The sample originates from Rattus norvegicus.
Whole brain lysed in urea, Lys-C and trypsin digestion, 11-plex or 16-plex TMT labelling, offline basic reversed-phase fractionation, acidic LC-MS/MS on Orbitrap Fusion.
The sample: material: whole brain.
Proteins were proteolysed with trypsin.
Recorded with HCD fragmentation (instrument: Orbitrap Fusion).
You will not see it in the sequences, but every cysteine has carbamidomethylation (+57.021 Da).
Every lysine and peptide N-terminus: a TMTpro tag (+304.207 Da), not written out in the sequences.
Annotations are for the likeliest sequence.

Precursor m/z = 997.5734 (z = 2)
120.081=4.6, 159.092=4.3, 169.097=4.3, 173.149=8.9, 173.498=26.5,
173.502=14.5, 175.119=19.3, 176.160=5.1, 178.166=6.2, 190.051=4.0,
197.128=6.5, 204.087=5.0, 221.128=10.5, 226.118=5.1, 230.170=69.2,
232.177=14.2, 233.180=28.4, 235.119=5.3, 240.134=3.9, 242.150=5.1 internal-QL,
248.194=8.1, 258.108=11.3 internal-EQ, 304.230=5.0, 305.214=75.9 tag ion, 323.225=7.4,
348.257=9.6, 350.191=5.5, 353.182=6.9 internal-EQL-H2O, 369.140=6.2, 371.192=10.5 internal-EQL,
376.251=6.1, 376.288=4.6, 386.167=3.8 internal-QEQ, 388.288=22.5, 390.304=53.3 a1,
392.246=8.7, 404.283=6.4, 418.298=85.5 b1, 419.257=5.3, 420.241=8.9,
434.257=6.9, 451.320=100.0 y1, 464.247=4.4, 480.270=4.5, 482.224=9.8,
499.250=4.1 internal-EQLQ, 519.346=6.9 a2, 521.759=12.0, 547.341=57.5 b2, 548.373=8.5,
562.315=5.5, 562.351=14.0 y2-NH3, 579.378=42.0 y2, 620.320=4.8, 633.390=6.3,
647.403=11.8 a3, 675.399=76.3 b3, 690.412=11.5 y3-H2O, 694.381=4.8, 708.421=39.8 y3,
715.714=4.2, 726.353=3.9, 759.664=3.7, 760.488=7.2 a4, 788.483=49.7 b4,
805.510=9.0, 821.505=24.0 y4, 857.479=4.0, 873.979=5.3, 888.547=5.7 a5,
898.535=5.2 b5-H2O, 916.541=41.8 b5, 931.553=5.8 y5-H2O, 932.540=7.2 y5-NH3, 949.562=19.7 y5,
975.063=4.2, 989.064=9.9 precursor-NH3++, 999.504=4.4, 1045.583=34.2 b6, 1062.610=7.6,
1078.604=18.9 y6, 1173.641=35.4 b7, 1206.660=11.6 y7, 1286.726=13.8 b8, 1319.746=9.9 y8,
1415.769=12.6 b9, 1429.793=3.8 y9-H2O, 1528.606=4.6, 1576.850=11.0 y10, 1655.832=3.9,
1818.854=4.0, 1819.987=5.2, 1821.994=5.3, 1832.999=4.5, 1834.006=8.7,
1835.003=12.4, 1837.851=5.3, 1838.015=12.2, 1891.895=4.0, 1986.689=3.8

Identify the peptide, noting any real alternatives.
IEQLQEQLEQK - high, 99%

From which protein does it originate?
Hook microtubule-tethering protein 1 (Hook1, A0ABK0LH30), residues 494 to 504 (other genes whose proteins hold it: 1).

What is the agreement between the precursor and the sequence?
Using the theoretical m/z of 997.5743, one obtains an error of -0.9 ppm.